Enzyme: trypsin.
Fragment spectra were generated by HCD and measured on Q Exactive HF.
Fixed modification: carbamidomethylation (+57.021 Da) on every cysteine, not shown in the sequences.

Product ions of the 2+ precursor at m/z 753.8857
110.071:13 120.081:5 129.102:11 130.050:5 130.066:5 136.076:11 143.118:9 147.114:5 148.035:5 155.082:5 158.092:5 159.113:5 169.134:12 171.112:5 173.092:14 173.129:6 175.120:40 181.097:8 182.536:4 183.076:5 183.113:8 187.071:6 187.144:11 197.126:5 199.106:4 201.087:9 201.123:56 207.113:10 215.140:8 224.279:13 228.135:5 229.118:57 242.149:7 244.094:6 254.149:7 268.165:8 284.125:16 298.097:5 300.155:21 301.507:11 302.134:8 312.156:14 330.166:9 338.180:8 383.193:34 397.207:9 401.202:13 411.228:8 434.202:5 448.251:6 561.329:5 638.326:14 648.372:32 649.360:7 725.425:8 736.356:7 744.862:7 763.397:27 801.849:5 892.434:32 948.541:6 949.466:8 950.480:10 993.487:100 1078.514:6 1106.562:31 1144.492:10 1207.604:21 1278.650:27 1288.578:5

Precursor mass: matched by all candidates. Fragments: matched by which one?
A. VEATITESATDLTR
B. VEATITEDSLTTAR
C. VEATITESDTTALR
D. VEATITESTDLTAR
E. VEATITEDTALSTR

Answer: B
Counting the matched b and y ions gives 10 for A, 13 for B, 11 for C, 10 for D and 11 for E.

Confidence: confident
Fragment annotation: 155.082 internal AT-H2O | 158.092 y1-NH3 | 173.092 internal AT | 175.120 y1 | 183.076 internal EA-H2O | 187.144 internal TI-CO | 197.126 internal TI-H2O | 201.087 internal EA | 201.123 a2 | 215.140 internal TI | 229.118 b2 | 284.125 internal EAT-H2O | 300.155 b3 | 302.134 internal EAT | 383.193 b4-H2O | 401.202 b4 | 448.251 y4 | 561.329 y5 | 648.372 y6 | 763.397 y7 | 892.434 y8 | 993.487 y9 | 1106.562 y10 | 1207.604 y11 | 1278.650 y12